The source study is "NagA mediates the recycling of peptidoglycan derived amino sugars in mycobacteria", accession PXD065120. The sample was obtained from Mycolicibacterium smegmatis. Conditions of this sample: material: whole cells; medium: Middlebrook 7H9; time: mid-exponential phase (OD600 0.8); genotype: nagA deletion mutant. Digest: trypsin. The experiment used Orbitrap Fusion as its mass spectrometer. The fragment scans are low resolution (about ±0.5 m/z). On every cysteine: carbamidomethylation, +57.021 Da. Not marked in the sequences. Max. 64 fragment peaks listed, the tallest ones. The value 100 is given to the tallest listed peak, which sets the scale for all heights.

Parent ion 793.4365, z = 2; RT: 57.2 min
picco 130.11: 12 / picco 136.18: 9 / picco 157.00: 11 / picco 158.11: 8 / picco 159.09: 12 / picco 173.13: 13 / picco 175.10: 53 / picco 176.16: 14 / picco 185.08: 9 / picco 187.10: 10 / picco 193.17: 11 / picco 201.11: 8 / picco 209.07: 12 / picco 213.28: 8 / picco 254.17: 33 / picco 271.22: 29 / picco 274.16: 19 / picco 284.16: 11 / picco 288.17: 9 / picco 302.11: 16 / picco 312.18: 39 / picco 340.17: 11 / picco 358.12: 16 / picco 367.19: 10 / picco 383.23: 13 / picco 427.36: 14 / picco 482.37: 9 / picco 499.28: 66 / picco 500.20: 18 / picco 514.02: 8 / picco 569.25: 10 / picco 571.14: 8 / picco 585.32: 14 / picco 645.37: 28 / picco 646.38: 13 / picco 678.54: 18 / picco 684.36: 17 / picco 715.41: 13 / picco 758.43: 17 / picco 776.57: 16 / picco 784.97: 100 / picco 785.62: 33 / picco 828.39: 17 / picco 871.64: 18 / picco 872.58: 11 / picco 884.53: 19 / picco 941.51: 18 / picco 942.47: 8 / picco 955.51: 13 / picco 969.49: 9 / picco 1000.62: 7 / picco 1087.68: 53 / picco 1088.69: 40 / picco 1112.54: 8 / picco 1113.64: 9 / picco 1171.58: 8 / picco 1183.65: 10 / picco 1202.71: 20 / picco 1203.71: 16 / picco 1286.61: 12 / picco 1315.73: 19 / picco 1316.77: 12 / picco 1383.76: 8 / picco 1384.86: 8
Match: NRLDSELIGNVSIR
Match confidence: firm
Modifications: none; Calculated monoisotopic mass: 1584.8584 Da; Share of listed intensity explained: 50%; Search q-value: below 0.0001; Order not fixed by the main ion series: N1-R2, G9-N10, V11-S12
Annotated peaks:
mz,ion
175.10,y1
288.17,y2
645.37,y6
758.43,y7
871.64,y8
1000.62,y9
1087.68,y10
1202.71,y11
1315.73,y12
499.28,b4
715.41,b6
828.39,b7
941.51,b8
1112.54,b10
254.17,b2-NH3
367.19,b3-NH3
482.37,b4-NH3
569.25,b5-NH3
1183.65,a11
1383.76,a13
271.22,b2 or y2-NH3
500.20,b4 isotope
646.38,y6 isotope
872.58,y8 isotope
942.47,b8 isotope
1088.69,y10 isotope
1203.71,y11 isotope
1316.77,y12 isotope